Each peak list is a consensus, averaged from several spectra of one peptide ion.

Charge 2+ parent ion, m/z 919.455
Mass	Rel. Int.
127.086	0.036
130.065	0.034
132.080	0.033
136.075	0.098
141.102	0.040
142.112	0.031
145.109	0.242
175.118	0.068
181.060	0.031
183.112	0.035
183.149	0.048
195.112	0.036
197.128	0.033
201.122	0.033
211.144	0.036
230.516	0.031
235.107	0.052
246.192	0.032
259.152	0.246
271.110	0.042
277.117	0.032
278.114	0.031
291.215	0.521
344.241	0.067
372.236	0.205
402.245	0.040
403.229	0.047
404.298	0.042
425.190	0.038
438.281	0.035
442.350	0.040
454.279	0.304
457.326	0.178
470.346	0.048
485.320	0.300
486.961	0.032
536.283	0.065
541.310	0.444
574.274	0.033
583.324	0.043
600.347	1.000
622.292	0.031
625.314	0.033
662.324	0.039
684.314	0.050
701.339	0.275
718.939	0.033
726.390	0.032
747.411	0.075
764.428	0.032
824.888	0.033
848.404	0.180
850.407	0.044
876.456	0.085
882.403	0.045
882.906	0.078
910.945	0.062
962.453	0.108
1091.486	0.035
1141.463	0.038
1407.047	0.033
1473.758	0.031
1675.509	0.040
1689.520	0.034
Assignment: [iTRAQ4plex]-NLLDFENFC[Carbamidomethyl]SYK[iTRAQ4plex] 99%
Chemical formula: C78[13C]6H124N18[15N]2O24S; Calculated monoisotopic mass: 1836.8960 Da; Share of listed intensity explained: 73%; Residues whose order the peaks leave open: none
Explained peaks: 291.215 [y1], 454.279 [y2], 541.310 [y3], 701.339 [y4], 848.404 [y5], 962.453 [y6], 1091.486 [y7], 259.152 [b1], 372.236 [b2], 485.320 [b3], 600.347 [b4], 747.411 [b5], 876.456 [b6], 684.314 [y4-NH3], 583.324 [b4-NH3], 344.241 [a2], 457.326 [a3], 910.945 [precursor-NH3²⁺], 277.117 [int(FE)], 136.075 [imm. Y], 145.109 [cleaved tag]

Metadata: organism=Plasmodium falciparum. Method used for fragmentation: HCD.